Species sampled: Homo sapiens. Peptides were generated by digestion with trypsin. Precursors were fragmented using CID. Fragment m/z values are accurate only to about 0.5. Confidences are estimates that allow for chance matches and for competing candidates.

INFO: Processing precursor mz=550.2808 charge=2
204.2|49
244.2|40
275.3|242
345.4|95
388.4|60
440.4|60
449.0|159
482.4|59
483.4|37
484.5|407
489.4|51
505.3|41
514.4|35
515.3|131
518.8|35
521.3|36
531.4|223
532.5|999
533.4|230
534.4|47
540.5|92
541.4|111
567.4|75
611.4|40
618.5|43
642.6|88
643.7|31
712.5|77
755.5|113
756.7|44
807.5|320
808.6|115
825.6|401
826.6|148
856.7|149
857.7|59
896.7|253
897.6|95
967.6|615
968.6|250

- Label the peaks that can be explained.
  y2 +QK (275.3); y4 +ET (505.3); y5 +H (642.6); y6 +L (755.5); y7 +T (856.7); b2 +WG (244.2); b3 +T (345.4); b7 (825.6); y8-NH3 (896.7); b4-H2O (440.4); b7-H2O (807.5); precursor-H2O++ (541.4); y5 isotope (643.7); y6 isotope (756.7); b7-H2O isotope (808.6); b7 isotope (826.6); y7 isotope (857.7); y8-NH3 isotope (897.6)

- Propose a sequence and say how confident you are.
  {"WGTLHETQK": 0.98}